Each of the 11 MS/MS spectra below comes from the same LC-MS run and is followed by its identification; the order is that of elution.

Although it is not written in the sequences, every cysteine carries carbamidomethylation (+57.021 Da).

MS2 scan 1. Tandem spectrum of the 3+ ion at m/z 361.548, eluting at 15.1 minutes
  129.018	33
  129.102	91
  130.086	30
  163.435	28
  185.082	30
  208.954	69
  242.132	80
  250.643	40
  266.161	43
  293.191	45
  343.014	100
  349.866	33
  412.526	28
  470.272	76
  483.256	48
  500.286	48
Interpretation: KKQDISVHK
Estimated confidence: 90%
Marked peaks: {"b(2)++": 129.10, "b(4)-NH3++": 242.13, "y(4)": 470.27, "b(4)": 500.29, "b(4)-NH3": 483.26, "y(2)-H2O": 266.16, "b(4)++": 250.64, "y(1)-NH3": 130.09}

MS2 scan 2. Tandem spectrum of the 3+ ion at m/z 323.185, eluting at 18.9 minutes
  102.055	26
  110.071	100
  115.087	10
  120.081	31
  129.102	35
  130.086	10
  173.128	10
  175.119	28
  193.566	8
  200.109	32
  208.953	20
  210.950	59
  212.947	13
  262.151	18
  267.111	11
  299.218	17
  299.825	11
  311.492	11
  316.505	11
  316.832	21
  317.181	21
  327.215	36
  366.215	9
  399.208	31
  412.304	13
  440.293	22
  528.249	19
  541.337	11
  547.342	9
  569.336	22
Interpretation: RGLLEHSR
Estimated confidence: 99%
Marked peaks: {"Imm-H": 110.07, "b(3)": 327.22, "y(3)++": 200.11, "y(3)": 399.21, "y(1)": 175.12, "Imm-E": 102.06, "b(4)": 440.29, "b(5)": 569.34, "precursor-H2O+++": 317.18, "y(4)": 528.25, "y(2)": 262.15, "a(3)": 299.22, "a(4)": 412.30, "internal EH": 267.11}

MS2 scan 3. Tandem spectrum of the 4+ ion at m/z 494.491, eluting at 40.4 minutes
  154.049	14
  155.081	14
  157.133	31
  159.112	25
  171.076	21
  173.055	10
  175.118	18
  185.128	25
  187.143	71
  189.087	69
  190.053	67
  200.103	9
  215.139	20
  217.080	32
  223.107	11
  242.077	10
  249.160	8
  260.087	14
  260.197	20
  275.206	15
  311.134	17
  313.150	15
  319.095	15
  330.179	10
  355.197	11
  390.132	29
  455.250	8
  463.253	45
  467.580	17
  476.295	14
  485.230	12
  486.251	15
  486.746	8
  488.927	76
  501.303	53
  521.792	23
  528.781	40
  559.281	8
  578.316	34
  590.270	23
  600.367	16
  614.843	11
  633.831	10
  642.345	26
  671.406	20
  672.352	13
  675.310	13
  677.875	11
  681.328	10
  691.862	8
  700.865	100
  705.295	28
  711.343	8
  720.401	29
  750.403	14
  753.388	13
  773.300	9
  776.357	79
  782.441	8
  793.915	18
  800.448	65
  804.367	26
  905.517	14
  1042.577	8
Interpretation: SEGDSVGDSVHGKPSVVYR
Estimated confidence: 99%
Marked peaks: {"y(13)++": 700.87, "a(2)": 189.09, "b(2)": 217.08, "y(6)": 720.40, "y(9)++": 521.79, "y(1)": 175.12, "y(15)++": 793.92, "y(13)+++": 467.58, "y(8)": 905.52, "internal GDS": 260.09, "y(14)++": 750.40, "y(12)++": 672.35, "y(11)++": 614.84, "internal GDS-H2O": 242.08, "y(9)": 1042.58, "y(13)-H2O++": 691.86}

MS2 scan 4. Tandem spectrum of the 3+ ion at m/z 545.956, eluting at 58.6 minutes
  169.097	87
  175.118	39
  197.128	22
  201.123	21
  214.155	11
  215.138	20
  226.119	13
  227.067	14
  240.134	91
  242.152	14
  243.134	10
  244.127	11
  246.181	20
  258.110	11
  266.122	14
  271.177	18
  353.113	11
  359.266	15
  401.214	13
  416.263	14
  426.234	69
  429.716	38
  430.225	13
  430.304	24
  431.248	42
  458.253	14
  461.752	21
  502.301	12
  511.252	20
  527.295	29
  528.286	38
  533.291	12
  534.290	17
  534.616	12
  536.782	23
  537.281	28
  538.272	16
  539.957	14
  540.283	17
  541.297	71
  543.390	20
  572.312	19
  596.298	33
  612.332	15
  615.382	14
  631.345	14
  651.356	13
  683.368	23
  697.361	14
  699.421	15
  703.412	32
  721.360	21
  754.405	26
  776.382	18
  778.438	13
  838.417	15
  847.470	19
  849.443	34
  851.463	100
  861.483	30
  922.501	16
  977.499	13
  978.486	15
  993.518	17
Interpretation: HQVQIDHYLGLANK
Estimated confidence: 99%
Marked peaks: {"b(7)++": 429.72, "b(10)++": 596.30, "b(6)": 721.36, "b(8)++": 511.25, "y(10)++": 572.31, "precursor-NH3+++": 540.28, "y(6)": 615.38, "precursor-H2O+++": 539.96, "b(2)": 266.12, "y(8)++": 458.25, "y(7)": 778.44, "y(5)": 502.30, "y(2)-NH3": 244.13}

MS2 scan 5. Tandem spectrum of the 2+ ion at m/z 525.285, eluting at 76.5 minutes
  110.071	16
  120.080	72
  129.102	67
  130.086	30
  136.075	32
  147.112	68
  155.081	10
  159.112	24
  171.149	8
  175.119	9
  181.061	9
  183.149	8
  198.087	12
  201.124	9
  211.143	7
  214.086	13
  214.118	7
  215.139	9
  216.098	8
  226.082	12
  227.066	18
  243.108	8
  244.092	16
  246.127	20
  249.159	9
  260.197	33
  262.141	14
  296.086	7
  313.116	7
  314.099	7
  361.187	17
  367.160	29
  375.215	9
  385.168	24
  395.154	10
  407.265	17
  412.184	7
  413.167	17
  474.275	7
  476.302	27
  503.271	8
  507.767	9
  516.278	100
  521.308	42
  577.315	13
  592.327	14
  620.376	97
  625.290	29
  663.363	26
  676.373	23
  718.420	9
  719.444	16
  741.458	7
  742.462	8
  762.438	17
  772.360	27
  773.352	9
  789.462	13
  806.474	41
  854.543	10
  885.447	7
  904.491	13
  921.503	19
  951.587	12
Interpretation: QDSVVNFLK
Estimated confidence: 99%
Marked peaks: {"precursor-H2O++": 516.28, "y(5)": 620.38, "Imm-F": 120.08, "y(1)": 147.11, "y(1)-H2O": 129.10, "y(4)": 521.31, "y(7)": 806.47, "y(2)": 260.20, "y(1)-NH3": 130.09, "b(6)-H2O": 625.29, "b(7)-H2O": 772.36, "y(8)": 921.50, "b(2)-NH3": 227.07, "y(3)": 407.27, "b(4)-NH3": 413.17, "internal VNF": 361.19, "y(6)": 719.44, "b(2)": 244.09, "b(2)-H2O": 226.08, "b(7)-NH3": 773.35, "a(2)": 216.10, "internal VN": 214.12, "b(3)-NH3": 314.10, "b(4)-H2O": 412.18, "b(8)-H2O": 885.45, "b(3)-H2O": 313.12}

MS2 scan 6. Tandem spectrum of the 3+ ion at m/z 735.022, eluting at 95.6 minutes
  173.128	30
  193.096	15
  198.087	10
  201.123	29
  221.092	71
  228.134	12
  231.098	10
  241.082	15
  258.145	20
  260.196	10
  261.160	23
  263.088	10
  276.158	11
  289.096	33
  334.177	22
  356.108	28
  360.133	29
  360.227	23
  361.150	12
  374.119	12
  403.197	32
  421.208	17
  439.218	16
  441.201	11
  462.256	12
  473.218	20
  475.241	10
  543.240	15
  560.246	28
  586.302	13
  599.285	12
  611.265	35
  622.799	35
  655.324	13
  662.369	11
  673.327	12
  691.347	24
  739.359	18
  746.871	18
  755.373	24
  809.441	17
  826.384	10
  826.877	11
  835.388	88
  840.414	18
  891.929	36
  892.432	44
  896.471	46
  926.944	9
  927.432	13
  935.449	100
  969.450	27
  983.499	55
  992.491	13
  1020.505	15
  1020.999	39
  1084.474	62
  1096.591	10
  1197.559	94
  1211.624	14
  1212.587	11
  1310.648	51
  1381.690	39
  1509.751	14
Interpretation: YGISLCQAILDETKGDYEK
Estimated confidence: 99%
Marked peaks: {"y(16)++": 935.45, "y(10)": 1197.56, "y(14)++": 835.39, "b(2)": 221.09, "y(9)": 1084.47, "y(11)": 1310.65, "y(15)++ iso1": 892.43, "y(12)": 1381.69, "y(15)++": 891.93, "y(5)": 611.27, "internal CQ": 289.10, "b(4)-H2O": 403.20, "internal IS-CO": 173.13, "internal CQA": 360.13, "internal IS": 201.12, "y(8)": 969.45, "y(12)++": 691.35, "y(13)++": 755.37, "b(3)": 334.18, "internal LCQA": 473.22, "y(2)-H2O": 258.15, "y(6)": 739.36, "y(13)-NH3++": 746.87, "y(7)": 840.41, "b(4)": 421.21, "y(3)": 439.22, "y(18)++": 1020.51, "a(2)": 193.10, "y(13)": 1509.75, "y(10)++": 599.29, "y(14)-NH3++": 826.88, "y(2)": 276.16, "internal ET": 231.10, "y(14)-H2O++": 826.38, "y(16)-NH3++": 926.94}

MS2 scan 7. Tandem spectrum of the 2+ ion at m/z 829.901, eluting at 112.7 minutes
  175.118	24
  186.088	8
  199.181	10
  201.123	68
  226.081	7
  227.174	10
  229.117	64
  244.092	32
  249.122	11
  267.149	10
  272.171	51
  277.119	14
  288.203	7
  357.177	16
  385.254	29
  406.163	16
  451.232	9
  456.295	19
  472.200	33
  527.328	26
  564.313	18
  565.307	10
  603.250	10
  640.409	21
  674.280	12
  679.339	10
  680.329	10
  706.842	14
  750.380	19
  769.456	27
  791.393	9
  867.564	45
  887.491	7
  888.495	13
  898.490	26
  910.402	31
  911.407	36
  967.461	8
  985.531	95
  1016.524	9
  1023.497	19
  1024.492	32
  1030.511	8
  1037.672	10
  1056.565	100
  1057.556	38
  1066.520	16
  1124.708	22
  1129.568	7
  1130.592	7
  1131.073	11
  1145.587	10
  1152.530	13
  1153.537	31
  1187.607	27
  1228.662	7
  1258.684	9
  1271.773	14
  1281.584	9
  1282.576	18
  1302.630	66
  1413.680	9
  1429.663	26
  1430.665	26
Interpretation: DLQDMASEEIAALPR
Estimated confidence: 99%
Marked peaks: {"y(10)": 1056.57, "y(9)": 985.53, "a(2)": 201.12, "y(12)": 1302.63, "b(2)": 229.12, "y(2)": 272.17, "b(4)": 472.20, "internal QD": 244.09, "y(3)": 385.25, "y(7)": 769.46, "y(11)": 1187.61, "y(5)": 527.33, "y(8)": 898.49, "y(1)": 175.12, "y(6)": 640.41, "y(4)": 456.30, "b(3)": 357.18, "y(13)-H2O++": 706.84, "b(6)": 674.28, "b(5)": 603.25, "y(13)-NH3": 1413.68}
Probable second peptide in the scan: VEFEELCADLFER, charge 2, m/z 828.88; its peaks: y(3) 451.23, y(4) 564.31, y(5) 679.34, y(6) 750.38, y(7) 910.40, y(8) 1023.50, y(9) 1152.53

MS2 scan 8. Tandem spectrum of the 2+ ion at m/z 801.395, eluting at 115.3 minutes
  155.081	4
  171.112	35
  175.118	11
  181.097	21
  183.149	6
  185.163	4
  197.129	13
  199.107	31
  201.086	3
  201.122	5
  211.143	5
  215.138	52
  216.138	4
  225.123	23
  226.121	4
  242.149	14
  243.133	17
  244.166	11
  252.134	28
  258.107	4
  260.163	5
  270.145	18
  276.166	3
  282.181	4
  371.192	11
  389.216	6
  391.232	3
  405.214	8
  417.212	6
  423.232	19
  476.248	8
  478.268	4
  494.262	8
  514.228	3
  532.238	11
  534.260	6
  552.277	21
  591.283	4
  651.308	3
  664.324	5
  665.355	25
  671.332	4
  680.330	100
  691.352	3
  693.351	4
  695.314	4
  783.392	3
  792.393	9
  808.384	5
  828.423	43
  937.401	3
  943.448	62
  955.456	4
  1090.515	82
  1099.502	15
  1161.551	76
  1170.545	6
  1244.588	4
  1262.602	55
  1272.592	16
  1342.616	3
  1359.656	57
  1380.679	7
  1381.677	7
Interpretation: ELPTAFDYIEFTR
Estimated confidence: 99%
Marked peaks: {"y(11)++": 680.33, "y(8)": 1090.52, "y(9)": 1161.55, "y(7)": 943.45, "y(11)": 1359.66, "y(10)": 1262.60, "a(2)": 215.14, "y(6)": 828.42, "internal PT-CO": 171.11, "internal PT": 199.11, "internal PTA-H2O": 252.13, "y(5)": 665.36, "b(2)-H2O": 225.12, "internal PT-H2O": 181.10, "y(4)": 552.28, "y(3)": 423.23, "internal PTA": 270.15, "b(2)": 243.13, "internal PTAFD": 532.24, "y(1)": 175.12, "precursor-H2O++": 792.39, "b(5)-H2O": 494.26, "y(4)-H2O": 534.26, "internal LP-CO": 183.15, "internal PTAF": 417.21, "internal LP": 211.14, "y(10)-H2O": 1244.59, "y(11)-H2O++": 671.33, "y(2)": 276.17, "y(11)-NH3": 1342.62}

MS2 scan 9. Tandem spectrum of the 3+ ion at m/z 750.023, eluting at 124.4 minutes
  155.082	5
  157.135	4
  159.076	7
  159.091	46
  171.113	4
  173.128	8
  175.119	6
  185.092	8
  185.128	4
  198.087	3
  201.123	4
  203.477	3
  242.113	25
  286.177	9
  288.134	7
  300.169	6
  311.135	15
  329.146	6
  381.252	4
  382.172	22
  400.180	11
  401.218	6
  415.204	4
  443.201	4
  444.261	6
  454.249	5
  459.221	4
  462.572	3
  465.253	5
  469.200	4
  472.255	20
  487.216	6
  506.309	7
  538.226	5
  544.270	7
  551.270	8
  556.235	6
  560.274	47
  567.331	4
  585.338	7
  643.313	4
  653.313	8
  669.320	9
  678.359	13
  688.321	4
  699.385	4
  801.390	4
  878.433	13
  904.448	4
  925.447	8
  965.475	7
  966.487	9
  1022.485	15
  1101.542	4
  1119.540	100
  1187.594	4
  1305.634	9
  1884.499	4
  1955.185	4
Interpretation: (ac)-AAGSASSLGGAAWPGSEAGDFLAR
Estimated confidence: 99%
Marked peaks: {"y(11)": 1119.54, "y(11)++": 560.27, "Imm-W": 159.09, "b(3)": 242.11, "b(5)-H2O": 382.17, "y(10)": 1022.49, "b(4)-H2O": 311.14, "y(6)": 678.36, "y(8)": 878.43, "b(5)": 400.18, "b(8)-H2O": 669.32, "y(12)": 1305.63, "b(2)": 185.09, "internal SL-CO": 173.13, "y(11)-H2O++": 551.27, "b(12)-H2O": 925.45, "y(12)++": 653.31, "y(9)": 965.48, "y(4)": 506.31, "internal SA": 159.08, "b(6)": 487.22, "y(1)": 175.12, "b(7)-H2O": 556.24, "b(4)": 329.15, "internal PG": 155.08, "y(11)-H2O": 1101.54, "internal LA": 185.13, "internal SL": 201.12, "a(6)": 459.22, "b(6)-H2O": 469.20, "internal LG": 171.11, "internal LA-CO": 157.14}

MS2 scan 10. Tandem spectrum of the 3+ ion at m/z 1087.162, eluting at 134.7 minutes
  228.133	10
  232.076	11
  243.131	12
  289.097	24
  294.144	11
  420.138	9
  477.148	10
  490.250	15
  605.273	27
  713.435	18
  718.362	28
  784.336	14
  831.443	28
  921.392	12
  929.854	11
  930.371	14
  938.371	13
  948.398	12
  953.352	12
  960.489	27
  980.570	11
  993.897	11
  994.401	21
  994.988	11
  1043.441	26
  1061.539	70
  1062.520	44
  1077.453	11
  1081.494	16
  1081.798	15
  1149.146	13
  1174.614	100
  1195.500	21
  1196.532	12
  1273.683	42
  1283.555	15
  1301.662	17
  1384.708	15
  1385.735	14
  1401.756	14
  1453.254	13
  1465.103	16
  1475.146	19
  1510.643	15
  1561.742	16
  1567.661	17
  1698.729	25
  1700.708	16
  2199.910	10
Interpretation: ISNDCPEHLESIDGMCQVLTELIDDEVK
Estimated confidence: 90%
Marked peaks: {"y(10)": 1174.61, "y(9)": 1061.54, "y(11)": 1273.68, "y(7)": 831.44, "y(6)": 718.36, "y(5)": 605.27, "y(8)": 960.49, "b(18)++": 1043.44, "b(15)": 1698.73, "internal CQ": 289.10, "b(17)++ iso1": 994.40, "b(10)": 1195.50, "b(14)": 1567.66, "precursor-NH3+++": 1081.49, "y(12)-NH3": 1384.71, "y(4)": 490.25, "b(13)": 1510.64, "b(14)++": 784.34, "y(12)": 1401.76, "b(17)++": 993.90, "internal QV": 228.13, "internal MCQ": 420.14}

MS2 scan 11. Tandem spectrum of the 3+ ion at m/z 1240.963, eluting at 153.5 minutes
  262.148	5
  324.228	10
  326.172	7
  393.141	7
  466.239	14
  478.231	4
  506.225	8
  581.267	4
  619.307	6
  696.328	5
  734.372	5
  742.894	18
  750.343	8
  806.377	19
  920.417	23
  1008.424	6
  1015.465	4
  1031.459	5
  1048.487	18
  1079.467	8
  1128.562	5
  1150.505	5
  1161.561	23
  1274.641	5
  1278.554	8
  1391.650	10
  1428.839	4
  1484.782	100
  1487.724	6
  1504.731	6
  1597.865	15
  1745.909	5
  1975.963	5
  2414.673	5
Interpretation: YDNILMEEAAQILEIETFIPLLLQNPQDGFSR
Estimated confidence: 99%
Marked peaks: {"y(13)": 1484.78, "y(10)": 1161.56, "y(8)": 920.42, "y(7)": 806.38, "y(13)++": 742.89, "y(9)": 1048.49, "y(14)": 1597.87, "y(4)": 466.24, "b(12)": 1391.65, "internal IPL": 324.23, "b(9)": 1079.47, "b(6)": 750.34, "b(4)": 506.23, "b(11)": 1278.55, "b(3)": 393.14, "b(13)": 1504.73, "b(5)": 619.31, "b(8)": 1008.42, "b(10)": 1150.51, "y(2)": 262.15, "y(11)": 1274.64, "y(9)-NH3": 1031.46, "a(4)": 478.23, "y(5)": 581.27}

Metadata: organism=Cricetulus griseus. Sample conditions: strain: CHO-K1 (monoclonal antibody producing); material: cells; medium: SFM-II; treatment: temperature shift to 31 °C. Enzyme used for proteolysis: trypsin. The fragmentation method was HCD, and the measurements were made on Orbitrap Eclipse.